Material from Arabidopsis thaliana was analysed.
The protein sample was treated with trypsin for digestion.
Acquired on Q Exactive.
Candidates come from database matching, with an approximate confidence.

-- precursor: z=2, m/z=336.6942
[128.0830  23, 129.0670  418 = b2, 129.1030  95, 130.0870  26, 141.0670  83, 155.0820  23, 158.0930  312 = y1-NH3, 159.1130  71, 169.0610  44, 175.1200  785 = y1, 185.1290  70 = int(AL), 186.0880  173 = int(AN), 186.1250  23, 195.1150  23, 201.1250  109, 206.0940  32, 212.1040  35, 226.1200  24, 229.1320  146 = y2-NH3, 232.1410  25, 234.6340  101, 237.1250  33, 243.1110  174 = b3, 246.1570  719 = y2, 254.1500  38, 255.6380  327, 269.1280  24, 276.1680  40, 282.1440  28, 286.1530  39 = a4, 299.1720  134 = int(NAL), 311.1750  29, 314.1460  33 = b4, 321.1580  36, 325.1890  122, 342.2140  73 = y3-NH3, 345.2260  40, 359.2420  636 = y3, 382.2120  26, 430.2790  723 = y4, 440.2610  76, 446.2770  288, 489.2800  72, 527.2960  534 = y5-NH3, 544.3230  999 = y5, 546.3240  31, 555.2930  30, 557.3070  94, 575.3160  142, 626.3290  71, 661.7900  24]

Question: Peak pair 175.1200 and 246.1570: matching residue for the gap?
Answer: The residue mass of alanine (A) is 71.0371, which matches the gap of 71.0370.

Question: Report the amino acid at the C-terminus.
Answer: Arginine, R.

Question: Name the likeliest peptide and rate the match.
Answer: GANALAR (highly likely, 95%)